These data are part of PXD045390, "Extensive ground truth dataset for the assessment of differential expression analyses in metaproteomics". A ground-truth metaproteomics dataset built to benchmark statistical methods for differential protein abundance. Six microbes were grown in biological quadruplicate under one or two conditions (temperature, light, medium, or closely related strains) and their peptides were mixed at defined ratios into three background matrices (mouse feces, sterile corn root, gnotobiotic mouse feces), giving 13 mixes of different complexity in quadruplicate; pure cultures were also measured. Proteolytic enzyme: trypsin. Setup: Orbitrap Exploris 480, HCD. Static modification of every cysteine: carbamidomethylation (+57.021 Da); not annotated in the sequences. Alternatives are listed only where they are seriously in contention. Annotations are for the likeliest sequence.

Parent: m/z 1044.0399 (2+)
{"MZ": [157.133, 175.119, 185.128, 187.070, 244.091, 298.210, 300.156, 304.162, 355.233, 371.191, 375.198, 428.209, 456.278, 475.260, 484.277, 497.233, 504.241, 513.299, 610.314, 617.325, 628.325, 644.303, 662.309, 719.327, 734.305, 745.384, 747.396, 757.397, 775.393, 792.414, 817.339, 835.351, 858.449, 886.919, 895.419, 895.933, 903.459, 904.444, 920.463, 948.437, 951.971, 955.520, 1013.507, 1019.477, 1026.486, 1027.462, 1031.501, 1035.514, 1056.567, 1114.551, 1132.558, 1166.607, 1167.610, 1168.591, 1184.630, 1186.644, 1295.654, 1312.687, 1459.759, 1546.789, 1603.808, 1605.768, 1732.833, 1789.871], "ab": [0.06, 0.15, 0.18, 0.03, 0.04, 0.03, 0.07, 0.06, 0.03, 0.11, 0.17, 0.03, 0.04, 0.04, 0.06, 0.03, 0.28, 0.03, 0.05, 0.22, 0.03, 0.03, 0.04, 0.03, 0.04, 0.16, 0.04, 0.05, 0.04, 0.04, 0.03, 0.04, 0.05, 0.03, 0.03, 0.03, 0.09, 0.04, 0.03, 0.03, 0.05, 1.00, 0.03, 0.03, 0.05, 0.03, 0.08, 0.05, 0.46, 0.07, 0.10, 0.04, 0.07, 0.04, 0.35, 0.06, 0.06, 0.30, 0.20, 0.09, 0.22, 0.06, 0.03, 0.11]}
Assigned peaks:
- y1 +R, 175.119
- y2 +E, 304.162
- y3 +A, 375.198
- y4 +E, 504.241
- y5 +I, 617.325
- y6 +Q, 745.384
- y8 +PL, 955.520
- y9 +T, 1056.567
- y10 +Q, 1184.630
- y11 +Q, 1312.687
- y12 +F, 1459.759
- y13 +S, 1546.789
- y14 +G, 1603.808
- y15 +E, 1732.833
- y16 +G, 1789.871
- y17++ +I, 951.971
- b2 +IA, 185.128
- b3 +I, 298.210
- b4 +G, 355.233
- b5 +E, 484.277
- b7 +GS, 628.325
- b8 +F, 775.393
- b9 +Q, 903.459
- b11 +QT, 1132.558
- y10-H2O, 1166.607
- y10-NH3, 1167.610
- y11-NH3, 1295.654
- y16-NH3++, 886.919
- b7-H2O, 610.314
- b10-H2O, 1013.507
- b11-H2O, 1114.551
- a2, 157.133
- a5, 456.278
- int GE, 187.070
- int GEG, 244.091
- int IGE, 300.156
- int QIE, 371.191
What it could be:
#1 IAIGEGSFQQTPLQIEAER [0.99]
Modified residues: none
Calculated mass: 2086.0695 Da
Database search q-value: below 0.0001
Precursor neutral mass: 2086.065 Da
Stretches of unproven order: I1-A2, P12-L13